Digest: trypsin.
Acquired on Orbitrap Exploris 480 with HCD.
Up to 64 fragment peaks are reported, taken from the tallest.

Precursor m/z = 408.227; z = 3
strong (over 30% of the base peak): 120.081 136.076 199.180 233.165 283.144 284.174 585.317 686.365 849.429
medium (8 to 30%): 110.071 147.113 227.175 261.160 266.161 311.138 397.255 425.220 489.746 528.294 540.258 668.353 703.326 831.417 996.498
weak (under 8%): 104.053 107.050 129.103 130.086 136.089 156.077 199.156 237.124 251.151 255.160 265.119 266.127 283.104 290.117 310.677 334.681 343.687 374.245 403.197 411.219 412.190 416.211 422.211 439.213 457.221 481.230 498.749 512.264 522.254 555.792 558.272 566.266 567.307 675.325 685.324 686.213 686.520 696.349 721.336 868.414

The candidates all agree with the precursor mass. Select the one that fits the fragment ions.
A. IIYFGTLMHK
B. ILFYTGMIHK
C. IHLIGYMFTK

Option B: ILFYTGMIHK.

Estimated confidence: 0.99
Fragment ions: 686.37 [y6], 120.08 [immonium F], 849.43 [y7], 283.14 [int FY-CO], 136.08 [immonium Y], 199.18 [a2], 233.17 [int LF-CO], 585.32 [y5], 284.17 [y2], 227.18 [b2], 261.16 [int LF], 266.16 [y2-H2O], 110.07 [immonium H], 311.14 [int FY], 397.26 [y3], 831.42 [y7-H2O], 425.22 [y7^2], 996.50 [y8], 668.35 [y6-H2O], 147.11 [y1], 489.75 [y8-H2O^2], 528.29 [y4], 498.75 [y8^2], 251.15 [int IH], 374.25 [b3], 439.21 [int GMIH], 416.21 [y7-H2O^2], 104.05 [immonium M], 265.12 [int YT], 334.68 [y6-H2O^2], 129.10 [y1-H2O], 237.12 [int YT-CO], 290.12 [int TGM], 130.09 [y1-NH3], 343.69 [y6^2], 412.19 [int FYT]